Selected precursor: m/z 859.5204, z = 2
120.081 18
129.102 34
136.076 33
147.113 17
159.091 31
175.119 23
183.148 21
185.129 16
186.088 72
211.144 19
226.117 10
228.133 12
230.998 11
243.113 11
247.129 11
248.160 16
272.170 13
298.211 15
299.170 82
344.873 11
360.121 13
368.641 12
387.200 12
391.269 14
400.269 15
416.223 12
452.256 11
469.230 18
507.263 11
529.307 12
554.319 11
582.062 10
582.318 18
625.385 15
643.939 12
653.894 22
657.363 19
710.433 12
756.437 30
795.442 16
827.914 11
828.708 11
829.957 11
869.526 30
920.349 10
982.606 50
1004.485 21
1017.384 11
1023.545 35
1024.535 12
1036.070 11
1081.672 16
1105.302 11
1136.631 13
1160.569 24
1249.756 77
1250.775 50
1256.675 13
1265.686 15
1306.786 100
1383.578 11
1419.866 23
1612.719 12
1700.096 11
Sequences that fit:
1. ANLLGPAVLLVQERPK - 99%
Modified residues: none
Explained intensity: 48%
Bond coverage: 12 of 15
Precursor neutral mass: 1717.026 Da
Identified fragments: 1306.79 (y12); 299.17 (b3); 1249.76 (y11); 186.09 (b2); 982.61 (y8); 129.10 (y1-H2O); 869.53 (y7); 756.44 (y6); 1419.87 (y13); 653.89 (y12²⁺); 657.36 (y5); 147.11 (y1); 1081.67 (y9); 625.39 (y11²⁺); 400.27 (y3); 228.13 (internal NL); 529.31 (y4); 710.43 (y13²⁺); 452.26 (b5-NH3); 226.12 (internal GPA)

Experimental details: The spectra were recorded with HCD fragmentation. No biological sample was used; the peptides were synthesised.